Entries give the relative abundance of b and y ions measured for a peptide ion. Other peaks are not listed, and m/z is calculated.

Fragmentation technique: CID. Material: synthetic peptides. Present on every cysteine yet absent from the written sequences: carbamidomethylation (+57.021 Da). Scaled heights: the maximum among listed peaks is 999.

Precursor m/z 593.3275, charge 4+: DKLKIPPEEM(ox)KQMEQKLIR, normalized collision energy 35
175.119=90 <y_1>
177.132=3 <y_4^3>
179.110=5 <b_3^2>
200.136=21 <b_5^3>
201.147=71 <y_3^2>
232.487=12 <b_6^3>
243.158=24 <b_4^2>
244.129=123 <b_2>
262.833=11 <y_6^3>
265.195=16 <y_4^2>
288.203=121 <y_2>
306.513=11 <y_7^3>
329.224=82 <y_5^2>
348.226=50 <b_6^2>
349.199=36 <y_8^3>
357.213=151 <b_3>
393.745=33 <y_6^2>
396.753=52 <b_7^2>
401.287=229 <y_3>
440.909=192 <y_10^3>
459.265=61 <y_7^2>
461.274=86 <b_8^2>
483.923=205 <y_11^3>
485.262=99 <b_12^3>
485.308=99 <b_4>
523.295=173 <y_8^2>
525.795=142 <b_9^2>
529.382=224 <y_4>
571.957=628 <b_14^3>
587.342=304 <y_9^2>
598.392=82 <b_5>
599.313=63 <b_10^2>
629.334=239 <y_15^3>
657.341=212 <b_16^3>
657.441=212 <y_5>
660.860=262 <y_10^2>
663.360=108 <b_11^2>
672.032=377 <y_16^3>
695.036=201 <b_17^3>
695.445=201 <b_6>
709.727=425 <y_17^3>
725.381=361 <y_11^2>
727.390=82 <b_12^2>
752.425=87 <y_18^3>
786.483=72 <y_6>
789.903=227 <y_12^2>
792.498=45 <b_7>
792.910=45 <b_13^2>
838.429=516 <y_13^2>
857.431=228 <b_14^2>
886.955=999 <y_14^2>
917.524=49 <y_7>
921.460=116 <b_15^2>
921.540=116 <b_8>
943.497=224 <y_15^2>
985.508=13 <b_16^2>
1007.545=9 <y_16^2>
1045.582=12 <y_8>
1050.583=63 <b_9>
1064.087=1 <y_17^2>
1098.592=3 <b_18^2>
1173.677=2 <y_9>
1197.618=4 <b_10>
1320.713=3 <y_10>
1325.713=2 <b_11>

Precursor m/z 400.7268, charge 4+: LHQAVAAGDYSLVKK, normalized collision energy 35
138.108=1 <y_2^2>
147.113=3 <y_1>
225.627=16 <b_4^2>
244.184=4 <y_4^2>
251.150=15 <b_2>
275.161=282 <b_5^2>
275.208=282 <y_2>
303.840=14 <y_8^3>
310.679=106 <b_6^2>
327.519=202 <y_9^3>
346.198=119 <b_7^2>
351.198=506 <y_10^3>
369.231=31 <y_6^2>
374.276=2 <y_3>
374.709=15 <b_8^2>
379.209=18 <b_3>
384.220=52 <y_11^3>
426.745=35 <y_7^2>
432.222=14 <b_9^2>
450.246=218 <b_4>
455.256=496 <y_8^2>
485.265=1 <b_14^3>
487.360=8 <y_4>
490.774=308 <y_9^2>
496.272=10 <y_14^3>
513.754=2 <b_10^2>
526.293=999 <y_10^2>
549.314=149 <b_5>
557.270=3 <b_11^2>
574.392=8 <y_5>
575.827=16 <y_11^2>
611.346=1 <y_12^2>
620.352=58 <b_6>
663.346=2 <b_13^2>
691.389=3 <b_7>
727.394=1 <b_14^2>
737.456=4 <y_6>
852.483=1 <y_7>
909.504=1 <y_8>

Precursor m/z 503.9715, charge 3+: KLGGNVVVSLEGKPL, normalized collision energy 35
229.155=400 <y_2>
242.186=9 <b_2>
272.160=9 <y_5^2>
285.174=13 <b_6^2>
299.208=1 <b_3>
328.703=97 <y_6^2>
334.708=123 <b_7^2>
356.229=7 <b_4>
357.250=44 <y_3>
372.219=170 <y_7^2>
384.242=111 <b_8^2>
414.271=677 <y_4>
421.753=144 <y_8^2>
427.758=136 <b_9^2>
470.272=78 <b_5>
471.287=24 <y_9^2>
484.300=531 <b_10^2>
543.314=660 <y_5>
548.822=530 <b_11^2>
569.341=181 <b_6>
577.332=77 <b_12^2>
577.843=77 <y_11^2>
606.353=1 <y_12^2>
634.864=8 <y_13^2>
641.380=999 <b_13^2>
656.398=125 <y_6>
668.409=226 <b_7>
689.906=63 <b_14^2>
691.406=24 <y_14^2>
743.430=198 <y_7>
767.477=184 <b_8>
842.498=138 <y_8>
854.509=59 <b_9>
941.567=2 <y_9>
967.594=27 <b_10>
1040.635=5 <y_10>
1096.636=24 <b_11>
1153.658=20 <b_12>
1154.678=8 <y_11>
1281.753=1 <b_13>

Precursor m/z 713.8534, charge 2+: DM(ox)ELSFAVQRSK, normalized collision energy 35
234.145=18 <y_2>
263.070=84 <b_2>
390.246=161 <y_3>
392.112=160 <b_3>
418.243=15 <y_7^2>
461.759=42 <y_8^2>
505.196=61 <b_4>
518.301=360 <y_9^2>
518.305=360 <y_4>
582.822=181 <y_10^2>
592.228=47 <b_5>
597.285=30 <b_10^2>
617.373=224 <y_5>
640.801=24 <b_11^2>
656.340=999 <y_11^2>
688.410=286 <y_6>
739.297=16 <b_6>
810.334=37 <b_7>
835.478=292 <y_7>
909.402=40 <b_8>
922.510=530 <y_8>
1035.595=158 <y_9>
1037.461=19 <b_9>
1164.637=72 <y_10>
1193.562=42 <b_10>
1280.594=44 <b_11>

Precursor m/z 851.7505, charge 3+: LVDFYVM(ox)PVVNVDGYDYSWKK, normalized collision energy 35
275.208=3 <y_2>
328.187=81 <b_3>
413.708=4 <y_6^2>
461.287=4 <y_3>
475.255=51 <b_4>
495.240=6 <y_7^2>
523.751=28 <y_8^2>
548.319=13 <y_4>
581.264=25 <y_9^2>
638.318=163 <b_5>
687.820=51 <y_11^2>
711.382=53 <y_5>
737.354=107 <y_12^2>
737.387=107 <b_6>
786.888=19 <y_13^2>
826.409=30 <y_6>
884.422=92 <b_7>
908.932=622 <y_15^2>
958.467=999 <y_16^2>
981.475=2 <b_8>
989.473=11 <y_7>
1039.998=812 <y_17^2>
1046.494=32 <y_8>
1080.543=13 <b_9>
1179.612=21 <b_10>
1260.589=4 <y_10>
1293.655=4 <b_11>
1374.632=8 <y_11>
1392.723=3 <b_12>
1473.701=4 <y_12>
1507.750=5 <b_13>
1669.822=14 <y_14>
1816.857=1 <y_15>

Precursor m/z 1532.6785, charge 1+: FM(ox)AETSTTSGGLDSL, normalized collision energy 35
447.245=8 <y_4>
495.191=40 <b_4>
561.288=15 <y_6>
596.238=69 <b_5>
648.320=95 <y_7>
683.271=112 <b_6>
749.368=331 <y_8>
784.318=125 <b_7>
850.415=386 <y_9>
885.366=166 <b_8>
937.447=412 <y_10>
972.398=185 <b_9>
1029.419=117 <b_10>
1038.495=381 <y_11>
1086.441=177 <b_11>
1167.538=157 <y_12>
1199.525=573 <b_12>
1238.575=400 <y_13>
1314.552=999 <b_13>
1385.610=42 <y_14>
1401.584=671 <b_14>

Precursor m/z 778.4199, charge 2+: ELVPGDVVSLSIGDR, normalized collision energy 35
243.134=25 <b_2>
290.146=3 <y_2>
342.202=44 <b_3>
347.167=19 <y_3>
374.203=1 <y_7^2>
439.255=2 <b_4>
460.251=20 <y_4>
473.272=1 <y_9^2>
496.277=2 <b_5>
530.785=1 <y_10^2>
547.283=75 <y_5>
559.296=1 <y_11^2>
607.822=999 <y_12^2>
611.304=7 <b_6>
657.357=140 <y_13^2>
660.367=26 <y_6>
710.372=23 <b_7>
713.899=2 <y_14^2>
747.400=110 <y_7>
809.440=26 <b_8>
846.468=78 <y_8>
896.472=8 <b_9>
945.536=27 <y_9>
1009.556=26 <b_10>
1060.563=13 <y_10>
1096.589=10 <b_11>
1117.585=13 <y_11>
1209.672=7 <b_12>
1214.638=446 <y_12>
1266.694=3 <b_13>
1313.706=11 <y_13>
1381.721=3 <b_14>